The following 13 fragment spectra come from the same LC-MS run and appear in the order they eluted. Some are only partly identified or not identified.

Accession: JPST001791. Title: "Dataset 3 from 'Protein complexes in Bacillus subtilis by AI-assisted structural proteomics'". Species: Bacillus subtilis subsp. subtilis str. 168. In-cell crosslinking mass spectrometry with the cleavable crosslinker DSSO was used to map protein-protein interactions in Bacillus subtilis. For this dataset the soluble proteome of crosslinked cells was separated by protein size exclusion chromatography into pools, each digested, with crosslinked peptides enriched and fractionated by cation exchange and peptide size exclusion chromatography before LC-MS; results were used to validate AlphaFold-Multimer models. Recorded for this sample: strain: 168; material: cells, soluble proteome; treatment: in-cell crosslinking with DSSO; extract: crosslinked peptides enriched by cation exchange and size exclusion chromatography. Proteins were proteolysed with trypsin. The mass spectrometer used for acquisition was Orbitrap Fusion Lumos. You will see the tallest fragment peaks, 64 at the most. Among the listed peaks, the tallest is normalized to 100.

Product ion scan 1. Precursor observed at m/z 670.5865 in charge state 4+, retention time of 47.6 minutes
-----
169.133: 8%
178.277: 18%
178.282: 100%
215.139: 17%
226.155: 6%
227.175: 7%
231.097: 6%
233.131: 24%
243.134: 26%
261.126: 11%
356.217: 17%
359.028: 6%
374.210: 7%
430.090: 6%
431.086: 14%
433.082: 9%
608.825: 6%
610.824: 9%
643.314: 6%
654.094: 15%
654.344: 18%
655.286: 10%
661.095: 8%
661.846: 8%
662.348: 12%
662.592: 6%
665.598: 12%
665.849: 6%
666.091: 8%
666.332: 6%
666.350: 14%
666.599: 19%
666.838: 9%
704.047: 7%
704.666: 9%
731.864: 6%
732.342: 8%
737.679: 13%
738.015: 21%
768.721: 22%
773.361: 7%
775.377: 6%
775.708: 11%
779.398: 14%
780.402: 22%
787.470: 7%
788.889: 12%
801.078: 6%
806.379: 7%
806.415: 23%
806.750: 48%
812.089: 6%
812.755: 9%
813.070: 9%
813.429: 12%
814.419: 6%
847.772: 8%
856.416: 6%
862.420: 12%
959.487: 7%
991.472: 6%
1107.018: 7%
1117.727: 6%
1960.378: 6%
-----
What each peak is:
  959.487 y8
  731.864 y12^2+
  788.889 y13^2+ +N
  737.679 y18^3+
  775.377 y19^3+ +L
  813.070 y20^3+ +L
  243.134 b2 +LE
  356.217 b3 +L
  226.155 y2-18
  215.139 a2
  666.091 parent-18^4+
  666.332 parent-17^4+
  738.015 y18^3+ isotope
  775.708 y19^3+ isotope
Top candidate: LELLTEEQFNEM(ox)VKPEDM(ox)VKPK - 90%

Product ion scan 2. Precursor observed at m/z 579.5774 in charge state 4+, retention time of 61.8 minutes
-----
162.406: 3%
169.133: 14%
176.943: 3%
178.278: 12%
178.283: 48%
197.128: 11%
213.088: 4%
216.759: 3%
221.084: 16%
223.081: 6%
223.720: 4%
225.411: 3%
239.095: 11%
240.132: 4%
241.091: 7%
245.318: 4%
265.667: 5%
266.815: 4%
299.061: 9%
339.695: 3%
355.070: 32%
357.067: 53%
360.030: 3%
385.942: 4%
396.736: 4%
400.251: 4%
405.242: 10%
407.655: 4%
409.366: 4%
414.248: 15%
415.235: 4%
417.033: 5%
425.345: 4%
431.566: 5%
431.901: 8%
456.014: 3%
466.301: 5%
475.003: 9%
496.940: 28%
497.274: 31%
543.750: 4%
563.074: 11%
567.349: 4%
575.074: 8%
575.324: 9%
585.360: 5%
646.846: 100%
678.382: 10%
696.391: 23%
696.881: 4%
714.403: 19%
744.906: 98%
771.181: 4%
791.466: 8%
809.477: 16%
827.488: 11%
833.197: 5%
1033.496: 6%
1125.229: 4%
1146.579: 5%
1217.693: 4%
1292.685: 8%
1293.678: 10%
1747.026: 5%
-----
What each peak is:
  1292.685 y11
  646.846 y11^2+
  431.566 y11^3+
  744.906 y13^2+ +PV
  496.940 y13^3+
  714.403 b6
  827.488 b7 +L
  414.248 b7^2+
  466.301 b4-18
  809.477 b7-18
  405.242 b7-18^2+
  575.074 parent-18^4+
  575.324 parent-17^4+
  169.133 PV-28 internal
  197.128 PV internal
  213.088 PD internal
  431.901 y11^3+ isotope
  497.274 y13^3+ isotope
  1293.678 y11 isotope
Top candidate: EIKIETLPVPDINHDEVLIK - 55%; else other - 45%

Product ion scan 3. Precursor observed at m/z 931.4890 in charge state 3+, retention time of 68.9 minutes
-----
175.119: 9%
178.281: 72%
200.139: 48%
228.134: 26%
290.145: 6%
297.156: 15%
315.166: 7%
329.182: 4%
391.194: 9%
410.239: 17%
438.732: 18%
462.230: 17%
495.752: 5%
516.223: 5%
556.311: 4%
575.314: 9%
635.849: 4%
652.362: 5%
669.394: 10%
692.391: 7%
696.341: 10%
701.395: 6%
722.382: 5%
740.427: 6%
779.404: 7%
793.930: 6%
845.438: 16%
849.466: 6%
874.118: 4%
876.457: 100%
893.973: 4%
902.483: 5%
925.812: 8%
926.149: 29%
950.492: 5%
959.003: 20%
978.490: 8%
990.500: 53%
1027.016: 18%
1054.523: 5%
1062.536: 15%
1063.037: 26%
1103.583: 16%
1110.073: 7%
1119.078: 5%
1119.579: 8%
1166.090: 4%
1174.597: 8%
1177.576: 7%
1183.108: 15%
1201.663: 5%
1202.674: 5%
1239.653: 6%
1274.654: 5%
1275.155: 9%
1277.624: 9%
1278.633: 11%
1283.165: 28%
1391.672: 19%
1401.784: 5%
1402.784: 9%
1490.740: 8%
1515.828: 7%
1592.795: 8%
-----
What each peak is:
  175.119 y1 +R
  290.145 y2 +D
  391.194 y3 +T
  462.230 y4 +A
  575.314 y5 +I
  722.382 y6 +F
  779.404 y7 +G
  876.457 y8 +P
  438.732 y8^2+
  990.500 y9 +N
  495.752 y9^2+
  1103.583 y10 +L
  1277.624 y11 +C[+71.0371]
  1391.672 y12 +N
  696.341 y12^2+
  1490.740 y13 +V
  978.490 y17^2+
  1027.016 y18^2+ +P
  1062.536 y19^2+ +A
  1119.078 y20^2+ +L
  1183.108 y21^2+ +Q
  1239.653 y22^2+ +I
  1283.165 y23^2+ +S
  228.134 b2 +NI
  315.166 b3 +S
  556.311 b5 +IQ
  669.394 b6 +L
  740.427 b7 +A
  1201.663 b11
  1401.784 b13 +TV
  701.395 b13^2+
  1515.828 b14 +N
  845.438 b15^2+ +C[+71.0371]
  959.003 b17^2+ +LN
  1110.073 y20-18^2+
  1174.597 y21-17^2+
  1274.654 y23-17^2+
  297.156 b3-18
  410.239 b4-18
  652.362 b6-17
  692.391 b13-18^2+
  950.492 b17-17^2+
  200.139 a2
  925.812 parent-17^3+
  329.182 SIQ internal
  516.223 NC[+71.0371]LN internal
  1063.037 y19^2+ isotope
  1119.579 y20^2+ isotope
  1202.674 b11 isotope
  1275.155 y23-17^2+ isotope
  1278.633 y11 isotope
Top candidate: NISIQLAPHNITVNC[+71.0371]LNPGFIATDR - 90%

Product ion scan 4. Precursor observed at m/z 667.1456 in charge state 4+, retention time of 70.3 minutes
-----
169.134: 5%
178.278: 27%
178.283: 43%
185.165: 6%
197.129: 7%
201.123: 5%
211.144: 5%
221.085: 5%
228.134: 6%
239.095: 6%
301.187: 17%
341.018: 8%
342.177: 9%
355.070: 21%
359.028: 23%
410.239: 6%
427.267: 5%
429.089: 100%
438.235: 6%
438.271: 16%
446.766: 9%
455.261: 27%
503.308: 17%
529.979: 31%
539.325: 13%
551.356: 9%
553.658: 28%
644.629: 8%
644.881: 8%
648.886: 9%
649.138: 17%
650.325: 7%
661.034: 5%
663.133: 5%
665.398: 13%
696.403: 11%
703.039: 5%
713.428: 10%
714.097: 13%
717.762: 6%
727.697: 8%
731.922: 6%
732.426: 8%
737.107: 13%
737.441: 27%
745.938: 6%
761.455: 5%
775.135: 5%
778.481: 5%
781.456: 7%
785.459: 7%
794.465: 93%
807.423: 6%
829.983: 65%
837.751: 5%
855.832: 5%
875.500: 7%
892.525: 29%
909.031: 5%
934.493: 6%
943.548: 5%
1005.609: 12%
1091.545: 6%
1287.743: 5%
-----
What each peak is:
  731.922 y14^2+
  781.456 y15^2+ +V
  892.525 b7
  446.766 b7^2+
  201.123 y2-17
  197.129 b2-64
  1287.743 b11-17
  732.426 y14^2+ isotope
Top candidate: M(ox)LKRFSLVIVTLMM(ox)SIVVVLAAAK - 30%; else M(ox)LKRFSLVIVTLM(ox)MSIVVVLAAAK - 30%; else other - 40%
Positional isomers that this scan does not fully resolve.

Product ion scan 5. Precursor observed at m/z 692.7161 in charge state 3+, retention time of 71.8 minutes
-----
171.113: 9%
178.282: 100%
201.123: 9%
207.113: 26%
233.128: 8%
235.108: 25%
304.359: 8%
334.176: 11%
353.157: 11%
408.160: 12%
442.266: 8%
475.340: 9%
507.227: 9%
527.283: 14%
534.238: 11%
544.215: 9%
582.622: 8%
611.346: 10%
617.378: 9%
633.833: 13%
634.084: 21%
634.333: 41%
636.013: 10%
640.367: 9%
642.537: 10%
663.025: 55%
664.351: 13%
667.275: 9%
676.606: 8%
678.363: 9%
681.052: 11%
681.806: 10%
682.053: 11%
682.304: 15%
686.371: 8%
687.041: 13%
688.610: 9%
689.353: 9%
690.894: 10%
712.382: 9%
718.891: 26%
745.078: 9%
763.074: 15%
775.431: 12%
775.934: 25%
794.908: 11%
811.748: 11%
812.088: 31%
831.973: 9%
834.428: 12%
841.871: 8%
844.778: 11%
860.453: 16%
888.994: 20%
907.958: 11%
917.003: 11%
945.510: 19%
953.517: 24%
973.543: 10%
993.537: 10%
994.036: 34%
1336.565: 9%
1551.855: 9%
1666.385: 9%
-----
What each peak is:
  611.346 y11^2+
  718.891 y13^2+ +SQ
  775.431 y14^2+ +L
  831.973 y15^2+ +L
  888.994 y16^2+ +N
  953.517 y17^2+ +E
  636.013 y17^3+
  171.113 b2 +GL
  527.283 b5 +ENL
  640.367 b6 +L
  687.041 parent-17^3+
Top candidate: GLENLLSQHIDGLIVEPTK - 90%

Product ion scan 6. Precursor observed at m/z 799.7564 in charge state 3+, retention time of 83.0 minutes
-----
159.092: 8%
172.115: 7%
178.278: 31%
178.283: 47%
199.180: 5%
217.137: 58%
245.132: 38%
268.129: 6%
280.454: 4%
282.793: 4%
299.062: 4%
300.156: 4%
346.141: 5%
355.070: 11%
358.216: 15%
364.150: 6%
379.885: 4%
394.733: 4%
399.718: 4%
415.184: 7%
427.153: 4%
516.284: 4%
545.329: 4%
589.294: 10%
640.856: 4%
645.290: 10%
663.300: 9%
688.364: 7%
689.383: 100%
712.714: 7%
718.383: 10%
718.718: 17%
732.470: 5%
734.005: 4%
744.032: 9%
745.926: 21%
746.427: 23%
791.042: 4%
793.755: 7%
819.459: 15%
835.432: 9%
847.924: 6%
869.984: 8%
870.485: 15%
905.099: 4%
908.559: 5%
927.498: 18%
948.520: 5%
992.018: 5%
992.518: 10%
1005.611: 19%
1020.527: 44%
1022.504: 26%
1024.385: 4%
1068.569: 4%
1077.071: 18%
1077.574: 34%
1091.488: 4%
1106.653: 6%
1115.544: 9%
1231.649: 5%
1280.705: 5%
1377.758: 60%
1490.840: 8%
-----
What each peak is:
  908.559 y8
  1005.611 y9 +P
  1106.653 y10 +T
  1280.705 y11 +C[+71.0371]
  640.856 y11^2+
  1377.758 y12 +P
  689.383 y12^2+
  1490.840 y13 +L
  745.926 y13^2+
  819.459 y14^2+ +F
  869.984 y15^2+ +T
  927.498 y16^2+ +D
  992.018 y17^2+ +E
  1077.071 y19^2+ +LG
  718.383 y19^3+
  245.132 b2 +ML
  358.216 b3 +L
  217.137 a2
  793.755 parent-18^3+
  300.156 LGE internal
  346.141 DTF-18 internal
  364.150 DTF internal
  415.184 LGED internal
  718.718 y19^3+ isotope
  746.427 y13^2+ isotope
  870.485 y15^2+ isotope
  992.518 y17^2+ isotope
  1077.574 y19^2+ isotope
Top candidate: MLLGEDTFLPC[+71.0371]TPHGIVELLK - 90%

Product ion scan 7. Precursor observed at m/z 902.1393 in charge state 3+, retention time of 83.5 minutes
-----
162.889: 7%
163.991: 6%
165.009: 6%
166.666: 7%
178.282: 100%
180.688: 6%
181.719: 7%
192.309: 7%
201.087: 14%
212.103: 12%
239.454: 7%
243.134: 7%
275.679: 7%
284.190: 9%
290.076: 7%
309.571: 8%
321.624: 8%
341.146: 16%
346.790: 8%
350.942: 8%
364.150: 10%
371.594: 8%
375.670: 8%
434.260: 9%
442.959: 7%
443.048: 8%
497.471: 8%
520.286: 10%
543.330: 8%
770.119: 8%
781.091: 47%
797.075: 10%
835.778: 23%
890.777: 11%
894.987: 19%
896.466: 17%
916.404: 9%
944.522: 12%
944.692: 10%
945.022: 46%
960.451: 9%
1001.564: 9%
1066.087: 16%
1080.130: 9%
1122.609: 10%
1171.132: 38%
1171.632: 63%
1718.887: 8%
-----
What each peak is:
  434.260 y4
  894.987 y17^2+
  944.522 y18^2+ +V
  1122.609 y21^2+ +NEI
  1171.132 y22^2+ +P
  781.091 y22^3+
  201.087 b2 +EA
  364.150 b3 +Y
  896.466 parent-17^3+
  1171.632 y22^2+ isotope
Top candidate: EAYPNEIVAVNAMYTHGLIAIVSTK - 90%

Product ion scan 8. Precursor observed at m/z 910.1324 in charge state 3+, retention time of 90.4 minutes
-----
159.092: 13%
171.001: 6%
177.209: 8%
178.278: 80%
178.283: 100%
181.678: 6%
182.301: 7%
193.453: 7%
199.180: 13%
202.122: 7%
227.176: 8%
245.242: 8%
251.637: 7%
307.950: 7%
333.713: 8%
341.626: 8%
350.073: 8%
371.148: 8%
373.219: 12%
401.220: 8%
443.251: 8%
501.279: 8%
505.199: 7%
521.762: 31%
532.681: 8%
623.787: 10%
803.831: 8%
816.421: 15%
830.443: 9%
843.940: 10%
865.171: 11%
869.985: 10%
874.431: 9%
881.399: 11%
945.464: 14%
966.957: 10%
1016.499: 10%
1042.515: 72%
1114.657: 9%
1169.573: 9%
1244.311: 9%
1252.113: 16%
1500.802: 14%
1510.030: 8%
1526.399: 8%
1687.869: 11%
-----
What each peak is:
  373.219 y3 +PTR
  816.421 y7
  945.464 y8 +E
  1042.515 y9 +P
  521.762 y9^2+
  966.957 y16^2+
  1016.499 y17^2+ +V
  227.176 b2 +LI
  1500.802 b13
  843.940 b14^2+ +W
  199.180 a2
  159.092 Imm-W
Top candidate: LILEDLVEANKDFWPELDQSPTR - 90%

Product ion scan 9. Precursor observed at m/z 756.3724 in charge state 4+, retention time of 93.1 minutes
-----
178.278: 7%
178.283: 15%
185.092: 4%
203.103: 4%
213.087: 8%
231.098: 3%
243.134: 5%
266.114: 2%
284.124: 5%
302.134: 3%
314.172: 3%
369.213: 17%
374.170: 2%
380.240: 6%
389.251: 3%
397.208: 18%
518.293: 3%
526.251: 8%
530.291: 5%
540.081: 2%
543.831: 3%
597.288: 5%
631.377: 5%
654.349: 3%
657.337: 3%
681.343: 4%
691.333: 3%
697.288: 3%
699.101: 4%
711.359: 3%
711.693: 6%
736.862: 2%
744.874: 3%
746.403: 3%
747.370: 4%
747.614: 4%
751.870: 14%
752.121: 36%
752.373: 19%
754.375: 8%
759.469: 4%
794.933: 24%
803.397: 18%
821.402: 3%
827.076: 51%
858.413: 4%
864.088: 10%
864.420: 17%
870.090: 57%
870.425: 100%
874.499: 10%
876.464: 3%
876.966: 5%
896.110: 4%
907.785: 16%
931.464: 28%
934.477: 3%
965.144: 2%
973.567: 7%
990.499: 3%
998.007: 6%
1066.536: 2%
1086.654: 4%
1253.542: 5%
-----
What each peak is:
  389.251 y3 +LTR
  518.293 y4 +E
  631.377 y5 +L
  759.469 y6 +K
  380.240 y6^2+
  874.499 y7 +D
  973.567 y8 +V
  1086.654 y9 +L
  543.831 y9^2+
  746.403 y12^2+ +FEE
  794.933 y13^2+ +P
  530.291 y13^3+
  876.464 y14^2+ +Y
  998.007 y16^2+ +QD
  1066.536 y17^2+ +H
  711.359 y17^3+
  754.375 y18^3+ +E
  803.397 y19^3+ +F
  827.076 y20^3+ +A
  870.090 y21^3+ +E
  907.785 y22^3+ +L
  931.464 y23^3+ +A
  965.144 y24^3+ +T
  231.098 b2 +ET
  302.134 b3 +A
  213.087 b2-18
  284.124 b3-18
  397.208 b4-18
  526.251 b5-18
  597.288 b6-18
  1253.542 b11-18
  203.103 a2
  751.870 parent-18^4+
  752.121 parent-17^4+
  243.134 LE internal
  314.172 ALE internal
  374.170 PFE internal
  711.693 y17^3+ isotope
  752.373 parent-17^4+ isotope
  870.425 y21^3+ isotope
  876.966 y14^2+ isotope
Top candidate: ETALEAFEHQDYPFEELVDKLELTR - 99%

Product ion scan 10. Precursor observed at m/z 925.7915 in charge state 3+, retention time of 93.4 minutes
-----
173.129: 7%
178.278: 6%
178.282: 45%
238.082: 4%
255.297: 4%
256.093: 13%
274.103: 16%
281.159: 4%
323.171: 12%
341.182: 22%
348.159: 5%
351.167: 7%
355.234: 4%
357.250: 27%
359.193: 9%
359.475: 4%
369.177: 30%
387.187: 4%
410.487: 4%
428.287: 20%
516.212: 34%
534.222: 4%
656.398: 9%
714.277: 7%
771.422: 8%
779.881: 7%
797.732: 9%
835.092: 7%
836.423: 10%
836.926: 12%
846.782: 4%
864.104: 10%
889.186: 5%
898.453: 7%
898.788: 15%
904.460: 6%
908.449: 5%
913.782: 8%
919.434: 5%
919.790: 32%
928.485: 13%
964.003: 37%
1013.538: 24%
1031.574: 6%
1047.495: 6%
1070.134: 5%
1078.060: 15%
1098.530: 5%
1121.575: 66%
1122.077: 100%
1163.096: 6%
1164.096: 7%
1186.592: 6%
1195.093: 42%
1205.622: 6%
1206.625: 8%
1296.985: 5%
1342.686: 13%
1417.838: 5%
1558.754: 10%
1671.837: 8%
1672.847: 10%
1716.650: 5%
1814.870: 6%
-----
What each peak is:
  357.250 y3 +PIK
  428.287 y4 +A
  656.398 y6 +LD
  771.422 y7 +D
  1031.574 y9 +LF
  1205.622 y10 +C[+71.0371]
  1342.686 y11 +H
  1558.754 y13 +SE
  779.881 y13^2+
  1671.837 y14 +I
  836.423 y14^2+
  928.485 y16^2+ +AI
  964.003 y17^2+ +A
  1013.538 y18^2+ +V
  1078.060 y19^2+ +E
  1121.575 y20^2+ +S
  1195.093 y21^2+ +M[+15.9949]
  274.103 b3 +EGS
  387.187 b4 +I
  534.222 b5 +M[+15.9949]
  1163.096 y21-64^2+
  256.093 b3-18
  369.177 b4-18
  516.212 b5-18
  359.193 a4
  904.460 parent-64^3+
  919.790 parent-18^3+
  348.159 SIM[+15.9949] internal
  355.234 VAAI internal
  836.926 y14^2+ isotope
  1122.077 y20^2+ isotope
  1206.625 y10 isotope
  1672.847 y14 isotope
Top candidate: EGSIM[+15.9949]SEVAAIISEHC[+71.0371]LFDLDAPIK - 90%

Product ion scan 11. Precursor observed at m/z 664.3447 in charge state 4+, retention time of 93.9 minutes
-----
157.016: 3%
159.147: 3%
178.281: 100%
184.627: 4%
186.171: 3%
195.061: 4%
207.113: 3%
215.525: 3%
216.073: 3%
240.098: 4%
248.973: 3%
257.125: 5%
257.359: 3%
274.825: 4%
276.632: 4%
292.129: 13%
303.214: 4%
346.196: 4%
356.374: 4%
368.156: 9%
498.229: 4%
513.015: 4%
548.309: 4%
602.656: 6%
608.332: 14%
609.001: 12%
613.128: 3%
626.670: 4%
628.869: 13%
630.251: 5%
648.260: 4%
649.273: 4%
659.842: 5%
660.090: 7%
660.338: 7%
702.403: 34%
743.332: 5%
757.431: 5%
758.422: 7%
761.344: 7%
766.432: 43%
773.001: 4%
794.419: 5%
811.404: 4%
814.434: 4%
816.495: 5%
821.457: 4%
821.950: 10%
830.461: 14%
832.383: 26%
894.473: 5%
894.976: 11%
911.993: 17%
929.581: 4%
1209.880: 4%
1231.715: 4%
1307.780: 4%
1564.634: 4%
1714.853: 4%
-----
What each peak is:
  303.214 y2 +RK
  816.495 y7
  929.581 y8 +L
  628.869 y11^2+ +QAQ
  702.403 y12^2+ +F
  766.432 y13^2+ +Q
  830.461 y14^2+ +Q
  911.993 y15^2+ +Y
  608.332 y15^3+
  648.260 b5
  761.344 b6 +L
  832.383 b7 +A
  757.431 y13-18^2+
  821.457 y14-18^2+
  821.950 y14-17^2+
  240.098 b2-18
  368.156 b3-18
  630.251 b5-18
  743.332 b6-18
  659.842 parent-18^4+
  660.090 parent-17^4+
  257.125 QQ internal
  292.129 YQ internal
  660.338 parent-17^4+ isotope
Top candidate: EQQFDLAYQQFQAQLTALLDRK - 90%

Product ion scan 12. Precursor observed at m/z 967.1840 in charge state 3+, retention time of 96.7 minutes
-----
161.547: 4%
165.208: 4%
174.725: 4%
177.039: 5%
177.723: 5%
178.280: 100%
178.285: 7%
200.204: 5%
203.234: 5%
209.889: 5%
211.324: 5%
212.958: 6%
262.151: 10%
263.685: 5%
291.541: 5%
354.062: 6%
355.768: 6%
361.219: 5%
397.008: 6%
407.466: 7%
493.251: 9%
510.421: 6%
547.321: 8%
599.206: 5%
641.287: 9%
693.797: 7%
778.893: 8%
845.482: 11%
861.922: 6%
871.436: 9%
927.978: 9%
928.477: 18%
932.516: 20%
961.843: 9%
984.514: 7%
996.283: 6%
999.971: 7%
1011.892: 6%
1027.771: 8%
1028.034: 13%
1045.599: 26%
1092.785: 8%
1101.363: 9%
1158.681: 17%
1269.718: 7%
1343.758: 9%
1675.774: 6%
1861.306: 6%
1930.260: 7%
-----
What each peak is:
  262.151 y2 +SR
  361.219 y3 +V
  547.321 y5 +SV
  845.482 y8 +GLQ
  932.516 y9 +S
  1045.599 y10 +I
  1158.681 y11 +I
  1343.758 y13 +GQ
  493.251 b6
  778.893 b17^2+
  871.436 b19^2+ +GQ
  927.978 b20^2+ +I
  984.514 b21^2+ +I
  1028.034 b22^2+ +S
  1269.718 y12-17
  641.287 PNNSID internal
  928.477 b20^2+ isotope
Top candidate: GGHAGIPNNSIDPIAAAGQIISGLQSVVSR - 90%

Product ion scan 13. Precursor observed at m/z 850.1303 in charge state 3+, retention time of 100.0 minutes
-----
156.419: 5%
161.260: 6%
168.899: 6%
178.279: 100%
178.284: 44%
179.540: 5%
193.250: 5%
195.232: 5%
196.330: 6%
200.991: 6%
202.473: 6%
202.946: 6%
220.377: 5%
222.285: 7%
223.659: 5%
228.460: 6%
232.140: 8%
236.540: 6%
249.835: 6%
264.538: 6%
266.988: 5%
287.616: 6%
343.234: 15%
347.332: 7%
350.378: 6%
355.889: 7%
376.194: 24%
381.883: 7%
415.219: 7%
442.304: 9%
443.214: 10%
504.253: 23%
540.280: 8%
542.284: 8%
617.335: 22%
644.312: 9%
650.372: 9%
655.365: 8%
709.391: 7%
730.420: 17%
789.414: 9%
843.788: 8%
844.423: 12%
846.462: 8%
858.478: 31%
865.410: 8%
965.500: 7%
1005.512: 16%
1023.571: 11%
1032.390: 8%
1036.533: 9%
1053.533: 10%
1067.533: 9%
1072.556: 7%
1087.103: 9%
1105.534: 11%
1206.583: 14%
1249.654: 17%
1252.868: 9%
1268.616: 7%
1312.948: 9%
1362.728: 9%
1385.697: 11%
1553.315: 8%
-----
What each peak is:
  232.140 y2 +GR
  376.194 y4 +GS
  504.253 y5 +Q
  617.335 y6 +I
  730.420 y7 +L
  858.478 y8 +Q
  1249.654 y11 +DYL
  1362.728 y12 +I
  650.372 b12^2+
  789.414 b14^2+ +DY
  1087.103 b19^2+
Top candidate: LKQESGLGM(ox)ILIDYLQLIQGSGR - 90%